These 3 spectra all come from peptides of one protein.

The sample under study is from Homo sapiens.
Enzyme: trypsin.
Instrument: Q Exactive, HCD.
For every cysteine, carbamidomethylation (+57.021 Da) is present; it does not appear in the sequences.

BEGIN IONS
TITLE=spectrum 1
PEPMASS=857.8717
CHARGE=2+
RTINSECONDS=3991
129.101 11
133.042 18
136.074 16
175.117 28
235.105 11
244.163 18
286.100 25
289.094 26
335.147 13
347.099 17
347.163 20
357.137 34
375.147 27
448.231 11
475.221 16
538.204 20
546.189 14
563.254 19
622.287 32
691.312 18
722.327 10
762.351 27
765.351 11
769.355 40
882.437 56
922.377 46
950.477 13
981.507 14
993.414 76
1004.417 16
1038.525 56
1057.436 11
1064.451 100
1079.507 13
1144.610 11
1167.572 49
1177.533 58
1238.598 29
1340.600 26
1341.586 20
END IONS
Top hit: DSTAYLAACAQDLCR
Match confidence: 0.99
Other contenders: none in contention
Assigned peaks:
| m/z | ion |
|---|---|
| 175.117 | y1 |
| 335.147 | y2 |
| 448.231 | y3 |
| 563.254 | y4 |
| 691.312 | y5 |
| 762.351 | y6 |
| 922.377 | y7 |
| 993.414 | y8 |
| 1064.451 | y9 |
| 1177.533 | y10 |
| 1340.600 | y11 |
| 375.147 | b4 |
| 538.204 | b5 |
| 722.327 | b7 |
| 286.100 | b3-H2O |
| 357.137 | b4-H2O |
| 235.105 | internal AY |
| 133.042 | C(cam) immonium |
| 136.074 | Y immonium |

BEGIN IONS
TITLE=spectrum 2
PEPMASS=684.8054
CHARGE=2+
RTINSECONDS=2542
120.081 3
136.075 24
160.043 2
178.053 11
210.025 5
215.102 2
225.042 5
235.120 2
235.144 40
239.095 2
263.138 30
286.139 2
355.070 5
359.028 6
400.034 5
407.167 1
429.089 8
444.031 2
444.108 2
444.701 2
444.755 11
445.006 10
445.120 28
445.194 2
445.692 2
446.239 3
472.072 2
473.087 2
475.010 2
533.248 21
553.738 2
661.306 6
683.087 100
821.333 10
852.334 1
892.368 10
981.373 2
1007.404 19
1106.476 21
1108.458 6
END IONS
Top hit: YVVDACQPTCR
Match confidence: 0.99
Other contenders: none in contention
Assigned peaks:
| m/z | ion |
|---|---|
| 533.248 | y4 |
| 661.306 | y5 |
| 821.333 | y6 |
| 892.368 | y7 |
| 1007.404 | y8 |
| 1106.476 | y9 |
| 553.738 | y9^2+ |
| 263.138 | b2 |
| 235.144 | a2 |
| 215.102 | internal VD |
| 286.139 | internal VDA |
| 136.075 | Y immonium |

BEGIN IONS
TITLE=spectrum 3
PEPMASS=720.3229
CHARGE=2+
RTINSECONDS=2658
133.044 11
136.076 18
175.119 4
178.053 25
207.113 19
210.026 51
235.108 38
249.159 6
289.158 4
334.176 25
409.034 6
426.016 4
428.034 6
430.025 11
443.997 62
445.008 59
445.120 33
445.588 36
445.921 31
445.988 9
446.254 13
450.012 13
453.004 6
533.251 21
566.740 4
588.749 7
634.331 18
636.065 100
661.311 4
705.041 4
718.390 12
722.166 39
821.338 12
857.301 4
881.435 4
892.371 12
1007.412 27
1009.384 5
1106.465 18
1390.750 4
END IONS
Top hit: AYVVDACQPTCR
Match confidence: 0.99
Other contenders: none in contention
Assigned peaks:
| m/z | ion |
|---|---|
| 175.119 | y1 |
| 533.251 | y4 |
| 661.311 | y5 |
| 821.338 | y6 |
| 892.371 | y7 |
| 1007.412 | y8 |
| 1106.465 | y9 |
| 235.108 | b2 |
| 334.176 | b3 |
| 207.113 | a2 |
| 133.044 | C(cam) immonium |
| 136.076 | Y immonium |

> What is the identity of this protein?
Mucin-5B (MUC5B, Q9HC84).